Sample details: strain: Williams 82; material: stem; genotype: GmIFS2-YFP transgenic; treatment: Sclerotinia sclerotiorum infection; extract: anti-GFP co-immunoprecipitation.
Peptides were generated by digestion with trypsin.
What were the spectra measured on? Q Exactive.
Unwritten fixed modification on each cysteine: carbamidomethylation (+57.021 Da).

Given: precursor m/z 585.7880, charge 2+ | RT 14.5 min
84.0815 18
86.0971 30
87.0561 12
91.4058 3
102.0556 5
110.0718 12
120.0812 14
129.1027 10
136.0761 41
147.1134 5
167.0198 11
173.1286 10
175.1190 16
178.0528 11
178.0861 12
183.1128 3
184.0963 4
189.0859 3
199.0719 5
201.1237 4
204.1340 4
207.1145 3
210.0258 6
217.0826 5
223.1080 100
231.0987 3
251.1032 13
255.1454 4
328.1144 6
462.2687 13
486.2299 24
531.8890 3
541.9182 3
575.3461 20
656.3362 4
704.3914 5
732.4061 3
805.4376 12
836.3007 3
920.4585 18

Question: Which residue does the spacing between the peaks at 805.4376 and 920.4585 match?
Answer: Observed difference: 115.0209. Matching residue: aspartate (D). Residue mass: 115.0269.

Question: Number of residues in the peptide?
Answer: The peptide is 10 residues long.

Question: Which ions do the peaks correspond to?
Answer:
imm(L/I) 86.0971
imm(E) 102.0556
imm(Y) 136.0761
IS-CO internal 173.1286
y1 175.1190
IS-H2O internal 183.1128
DT-CO internal 189.0859
DT-H2O internal 199.0719
IS internal 201.1237
DT internal 217.0826
a2 223.1080
TE internal 231.0987
b2 251.1032
y4 462.2687
y5 575.3461
y6 704.3914
y7 805.4376
y8 920.4585

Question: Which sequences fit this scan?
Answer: SYDTEISSLR
Assignment confidence: very high, 99%

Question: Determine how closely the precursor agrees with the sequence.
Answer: The theoretical value, m/z 585.7855, yields a relative error of +4.3 ppm.